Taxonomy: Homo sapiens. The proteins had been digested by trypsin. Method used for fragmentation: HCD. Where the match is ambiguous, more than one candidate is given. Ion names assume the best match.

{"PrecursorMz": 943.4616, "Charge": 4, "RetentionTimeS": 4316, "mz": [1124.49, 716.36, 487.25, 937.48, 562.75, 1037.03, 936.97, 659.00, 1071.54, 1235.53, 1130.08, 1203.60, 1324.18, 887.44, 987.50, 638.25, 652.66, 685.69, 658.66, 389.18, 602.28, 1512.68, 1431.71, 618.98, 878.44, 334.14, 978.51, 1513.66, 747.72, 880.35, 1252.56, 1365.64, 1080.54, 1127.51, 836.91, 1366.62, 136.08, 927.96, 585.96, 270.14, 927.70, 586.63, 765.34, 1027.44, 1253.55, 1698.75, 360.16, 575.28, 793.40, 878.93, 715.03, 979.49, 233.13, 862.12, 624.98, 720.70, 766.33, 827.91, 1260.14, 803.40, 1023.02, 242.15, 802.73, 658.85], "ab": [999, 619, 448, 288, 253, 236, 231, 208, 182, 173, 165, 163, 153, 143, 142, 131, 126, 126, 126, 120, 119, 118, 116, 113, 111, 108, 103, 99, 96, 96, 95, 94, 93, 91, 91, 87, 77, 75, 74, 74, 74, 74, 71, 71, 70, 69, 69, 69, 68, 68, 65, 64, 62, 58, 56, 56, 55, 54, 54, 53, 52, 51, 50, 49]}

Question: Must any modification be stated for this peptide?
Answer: Yes, it carries carbamidomethylation on C3 and oxidation on M22.

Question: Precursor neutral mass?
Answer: 3769.817 Da, i.e. (m/z − 1.00728) × 4.

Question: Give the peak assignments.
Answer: imm. Y 136.08; internal LQ 242.15; internal SVM(+15.99) 334.14; internal PFD 360.16; internal M(+15.99)LQ 389.18; y4 487.25; y9²⁺ 562.75; y5 602.28; b17³⁺ 624.98; internal PFDYD 638.25; b18³⁺ 658.66; b11²⁺ 658.85; b12²⁺ 716.36; b20³⁺ 720.70; y6 765.34; b14²⁺ 793.40; b22³⁺ 802.73; b15-H2O²⁺ 827.91; b15²⁺ 836.91; b16-H2O²⁺ 878.44; b16-NH3²⁺ 878.93; y7 880.35; b16²⁺ 887.44; b17-H2O²⁺ 927.96; b17²⁺ 936.97; b18-H2O²⁺ 978.51; b18²⁺ 987.50; y8 1027.44; b19²⁺ 1037.03; b20-H2O²⁺ 1071.54; b20²⁺ 1080.54; y9 1124.49; b21²⁺ 1130.08; b10 1203.60; y10-NH3 1235.53; y10 1252.56; b23²⁺ 1260.14; b24²⁺ 1324.18; y11 1365.64; b12 1431.71; y12 1512.68; y14 1698.75

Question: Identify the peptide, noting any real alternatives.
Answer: RYC(+57.02)VRPNSGIIDPGSTVTVSVM(+15.99)LQPFDYDPNEK (firm, 99%)